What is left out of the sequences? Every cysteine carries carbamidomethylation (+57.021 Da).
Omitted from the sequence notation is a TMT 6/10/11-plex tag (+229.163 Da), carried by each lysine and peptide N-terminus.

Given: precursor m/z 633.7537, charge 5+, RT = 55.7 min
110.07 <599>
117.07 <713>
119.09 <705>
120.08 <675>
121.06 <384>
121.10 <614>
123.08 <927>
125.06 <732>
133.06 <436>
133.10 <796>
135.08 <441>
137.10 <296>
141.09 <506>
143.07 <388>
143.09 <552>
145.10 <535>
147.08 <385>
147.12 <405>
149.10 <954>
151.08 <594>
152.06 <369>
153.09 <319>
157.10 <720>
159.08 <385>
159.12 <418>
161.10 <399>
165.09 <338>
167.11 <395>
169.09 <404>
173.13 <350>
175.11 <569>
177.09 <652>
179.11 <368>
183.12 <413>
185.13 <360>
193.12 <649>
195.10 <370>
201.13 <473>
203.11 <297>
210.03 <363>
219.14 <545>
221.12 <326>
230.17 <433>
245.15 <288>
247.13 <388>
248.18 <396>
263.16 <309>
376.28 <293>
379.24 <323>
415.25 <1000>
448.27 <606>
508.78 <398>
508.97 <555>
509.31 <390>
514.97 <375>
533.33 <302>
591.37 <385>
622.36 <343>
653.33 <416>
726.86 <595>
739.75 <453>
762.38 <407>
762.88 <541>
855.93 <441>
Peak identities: 110.07 = Imm-H; 120.08 = Imm-F; 230.17 = tag ion; 415.25 = b7 3+; 448.27 = b8 3+; 508.78 = y9 2+; 514.97 = b10 3+; 533.33 = b3; 622.36 = b7 2+; 653.33 = y12 2+; 726.86 = y13 2+; 762.38 = y14 2+; 762.88 = y14 2+ isotope
Suggested sequence: FVGHTKDVLSVAFSSDNRQIVSGSR (confidence 0.90)
PTMs: only the fixed ones
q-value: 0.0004
Taxon: Mus musculus

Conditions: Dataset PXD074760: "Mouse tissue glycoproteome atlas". The analysed material came from Mus musculus. Sample conditions: strain: C57BL/6N; material: small intestine; extract: glycopeptide enriched (ZIC-HILIC); sex: 5 male and 5 female mice plus pooled reference in one TMT set. Digestion enzyme: trypsin. Acquisition details: instrument Orbitrap Exploris 240, fragmentation HCD.